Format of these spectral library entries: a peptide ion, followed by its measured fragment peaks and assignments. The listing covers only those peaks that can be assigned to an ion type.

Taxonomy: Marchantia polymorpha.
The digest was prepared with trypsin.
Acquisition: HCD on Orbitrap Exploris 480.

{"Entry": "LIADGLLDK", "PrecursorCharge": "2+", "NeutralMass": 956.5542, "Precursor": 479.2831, "masses": [129.102,130.086,143.117,147.113,157.133,171.112,185.128,187.071,199.180,227.175,244.092,244.128,262.139,284.196,286.139,298.212,300.154,357.176,357.211,375.223,399.222,442.265,452.248,470.260,488.307,545.328,660.355,713.381,731.391,844.475], "heights": [6.3,2.8,4.2,8.7,2.0,3.8,1.3,1.9,100.0,19.0,15.5,3.1,23.2,2.6,7.6,1.0,1.3,18.0,1.5,23.4,5.5,6.7,1.2,5.8,2.5,22.4,13.7,3.2,83.9,13.0], "label": ["y1-H2O","y1-NH3","internal GL-CO","y1","internal IA-CO","internal GL","internal IA","internal AD","a2","b2","internal ADG","y2-H2O","y2","internal GLL","internal DGL","b3","internal IAD","internal IADG","y3-H2O","y3","internal DGLL","a5","b5-H2O","b5","y4","y5","y6","y7-H2O","y7","y8"]}
Reliability: 0.99

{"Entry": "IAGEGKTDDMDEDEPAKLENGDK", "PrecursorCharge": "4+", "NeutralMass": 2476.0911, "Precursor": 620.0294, "masses": [129.066,129.102,130.086,141.102,147.113,157.133,159.076,169.097,185.128,186.123,187.071,217.082,245.077,262.139,297.192,319.161,332.108,360.103,433.204,486.261,541.776,550.783,562.246,672.816,673.316,675.330,702.974,730.330,764.996,765.329,788.675,795.851,803.425,853.361,874.459,910.874,952.896,954.491,961.400,971.514,1053.958,1100.557,1215.583], "heights": [9.8,100.0,15.4,8.4,27.4,94.7,12.4,10.4,55.1,48.4,15.8,8.8,21.8,9.2,14.2,16.5,11.0,8.6,16.8,63.1,30.2,10.0,16.6,9.6,9.9,34.2,13.6,13.1,26.8,42.8,43.2,11.3,20.0,7.3,21.3,9.2,8.7,11.0,35.8,72.0,8.2,8.6,10.4], "label": ["internal AG","y1-H2O","y1-NH3","internal PA-CO","y1","a2","internal GE-CO","internal PA","b2","internal GK","internal GE","internal TD","internal DE","y2","internal PAK","y3","internal TDD","internal DED","y4","y9²⁺","y10-H2O²⁺","y10²⁺","y5","y12²⁺","y12²⁺ isotope","y6","y19³⁺","y13²⁺","y21³⁺","y21³⁺ isotope","y22³⁺","y14²⁺","y7","y15²⁺","y8","y16²⁺","y17-NH3²⁺","y9-NH3","y17²⁺","y9","y19²⁺","y10","y11"]}
Reliability: 0.99

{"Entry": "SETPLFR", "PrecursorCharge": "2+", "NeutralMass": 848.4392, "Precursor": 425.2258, "masses": [120.081,157.108,158.092,171.112,175.119,181.097,183.149,189.087,199.107,211.144,213.087,217.082,231.097,266.665,300.119,305.160,308.184,312.191,317.189,318.129,322.186,418.244,435.271,515.297,532.323,615.360,616.348,633.371,744.404,762.414], "heights": [9.9,1.5,4.0,3.1,23.2,3.1,8.2,70.3,3.0,6.9,3.0,66.0,1.9,37.5,1.5,8.9,6.0,2.4,4.0,2.7,17.0,3.1,21.2,6.3,100.0,2.9,2.2,48.2,4.7,1.7], "label": ["Imm-F","y1-H2O","y1-NH3","internal TP-CO","y1","internal TP-H2O","internal PL-CO","a2","internal TP","internal PL","internal ET-H2O","b2","internal ET","y4²⁺","b3-H2O","y2-NH3","y5-H2O²⁺","internal TPL","y5²⁺","b3","y2","y3-NH3","y3","y4-NH3","y4","y5-H2O","y5-NH3","y5","y6-H2O","y6"]}
Reliability: 0.99